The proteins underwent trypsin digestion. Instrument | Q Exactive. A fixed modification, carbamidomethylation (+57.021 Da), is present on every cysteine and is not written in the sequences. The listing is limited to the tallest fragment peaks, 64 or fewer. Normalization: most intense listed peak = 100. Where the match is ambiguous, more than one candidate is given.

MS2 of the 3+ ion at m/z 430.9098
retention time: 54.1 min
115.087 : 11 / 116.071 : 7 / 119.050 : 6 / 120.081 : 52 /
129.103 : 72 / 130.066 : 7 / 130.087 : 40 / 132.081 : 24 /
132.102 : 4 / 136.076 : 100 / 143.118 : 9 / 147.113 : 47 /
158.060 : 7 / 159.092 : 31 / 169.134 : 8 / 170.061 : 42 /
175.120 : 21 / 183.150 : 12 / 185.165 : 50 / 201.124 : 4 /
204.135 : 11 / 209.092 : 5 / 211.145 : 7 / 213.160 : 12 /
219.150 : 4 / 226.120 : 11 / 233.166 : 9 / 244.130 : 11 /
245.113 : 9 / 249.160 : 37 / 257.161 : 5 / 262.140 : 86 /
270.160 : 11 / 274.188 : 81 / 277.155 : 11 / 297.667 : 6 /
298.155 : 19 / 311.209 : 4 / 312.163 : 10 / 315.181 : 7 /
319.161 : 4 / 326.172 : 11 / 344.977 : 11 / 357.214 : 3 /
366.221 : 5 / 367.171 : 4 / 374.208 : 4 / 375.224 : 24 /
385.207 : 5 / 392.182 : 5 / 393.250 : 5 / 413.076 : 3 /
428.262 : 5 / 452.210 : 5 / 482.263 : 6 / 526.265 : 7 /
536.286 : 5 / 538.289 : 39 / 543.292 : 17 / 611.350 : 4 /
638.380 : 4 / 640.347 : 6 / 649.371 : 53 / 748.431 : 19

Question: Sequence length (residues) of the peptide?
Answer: The peptide has 10 residues.

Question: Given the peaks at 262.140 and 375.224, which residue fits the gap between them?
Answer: The spacing of 113.084 matches leucine or isoleucine (L/I), whose residue mass is 113.084.

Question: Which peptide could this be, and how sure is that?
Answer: WKIDPLYLDK
ID confidence: 99%
Lower-ranked matches: -

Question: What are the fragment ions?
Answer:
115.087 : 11 none / 116.071 : 7 none / 119.050 : 6 none / 120.081 : 52 none /
129.103 : 72 y1-H2O / 130.066 : 7 none / 130.087 : 40 y1-NH3 / 132.081 : 24 none /
132.102 : 4 none / 136.076 : 100 Y immonium / 143.118 : 9 none / 147.113 : 47 y1 /
158.060 : 7 none / 159.092 : 31 W immonium / 169.134 : 8 none / 170.061 : 42 none /
175.120 : 21 none / 183.150 : 12 internal PL-CO / 185.165 : 50 none / 201.124 : 4 none /
204.135 : 11 none / 209.092 : 5 none / 211.145 : 7 internal PL / 213.160 : 12 none /
219.150 : 4 none / 226.120 : 11 none / 233.166 : 9 none / 244.130 : 11 y2-H2O /
245.113 : 9 y2-NH3 / 249.160 : 37 internal LY-CO / 257.161 : 5 none / 262.140 : 86 y2 /
270.160 : 11 none / 274.188 : 81 none / 277.155 : 11 internal LY / 297.667 : 6 none /
298.155 : 19 b2-NH3 / 311.209 : 4 none / 312.163 : 10 b5-NH3^2 / 315.181 : 7 b2 /
319.161 : 4 none / 326.172 : 11 internal IDP / 344.977 : 11 none / 357.214 : 3 y3-H2O /
366.221 : 5 none / 367.171 : 4 none / 374.208 : 4 internal PLY / 375.224 : 24 y3 /
385.207 : 5 none / 392.182 : 5 internal YLD / 393.250 : 5 none / 413.076 : 3 none /
428.262 : 5 b3 / 452.210 : 5 none / 482.263 : 6 none / 526.265 : 7 b4-NH3 /
536.286 : 5 none / 538.289 : 39 y4 / 543.292 : 17 b4 / 611.350 : 4 none /
638.380 : 4 none / 640.347 : 6 b5 / 649.371 : 53 none / 748.431 : 19 y6

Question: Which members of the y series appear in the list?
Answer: y1, y2, y3, y4 and y6.

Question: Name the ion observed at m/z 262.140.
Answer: m/z 262.140: y2, the last 2 residues (DK), charge 1+.

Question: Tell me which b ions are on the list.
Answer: b2, b3, b4 and b5.